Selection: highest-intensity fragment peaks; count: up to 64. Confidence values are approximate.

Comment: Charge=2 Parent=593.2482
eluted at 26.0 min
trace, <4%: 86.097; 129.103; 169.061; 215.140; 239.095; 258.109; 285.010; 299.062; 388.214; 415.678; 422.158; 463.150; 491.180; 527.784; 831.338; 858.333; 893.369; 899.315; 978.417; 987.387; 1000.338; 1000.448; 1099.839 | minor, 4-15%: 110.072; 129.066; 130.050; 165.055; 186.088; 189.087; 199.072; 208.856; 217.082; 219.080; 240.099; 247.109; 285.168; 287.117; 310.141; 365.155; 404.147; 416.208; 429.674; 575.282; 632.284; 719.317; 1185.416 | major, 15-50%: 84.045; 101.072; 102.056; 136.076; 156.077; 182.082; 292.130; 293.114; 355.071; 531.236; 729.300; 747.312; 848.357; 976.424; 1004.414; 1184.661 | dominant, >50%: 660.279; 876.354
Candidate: RQMDESEQY
Estimated probability: 99%
Modifications: none | Intensity explained: 76% | Source protein: Kinesin-associated protein 3 (KIFAP3, Q92845) | Location: 690-698 | Taxon: Homo sapiens | Neutral mass: 1184.482 Da
Marked peaks:
| m/z | ion |
|---|---|
| 84.05 | imm. E-H2O |
| 101.07 | imm. Q |
| 102.06 | imm. E |
| 136.08 | imm. Y |
| 182.08 | y1 |
| 189.09 | internal ES-CO |
| 199.07 | internal ES-H2O |
| 217.08 | internal ES |
| 240.10 | internal EQ-H2O |
| 258.11 | internal EQ |
| 285.17 | b2 |
| 292.13 | y2-H2O |
| 293.11 | y2-NH3 |
| 310.14 | y2 |
| 365.16 | b6-H2O^2 |
| 388.21 | a3 |
| 416.21 | b3 |
| 422.16 | y3-NH3 |
| 429.67 | b7-H2O^2 |
| 463.15 | internal MDES |
| 531.24 | b4 |
| 632.28 | a5 |
| 660.28 | b5 |
| 719.32 | a6 |
| 729.30 | b6-H2O |
| 747.31 | b6 |
| 848.36 | a7 |
| 876.35 | b7 |
| 976.42 | a8 |
| 987.39 | b8-NH3 |
| 1004.41 | b8 |

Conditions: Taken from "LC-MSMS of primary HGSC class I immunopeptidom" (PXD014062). Source organism: Homo sapiens. Sample conditions: material: ovarian tumor tissue; clinical group: high-grade serous ovarian carcinoma; extract: MHC class I immunoprecipitated peptides (W6/32). These are peptides measured without any protease digest. Instrument of acquisition: Q Exactive HF.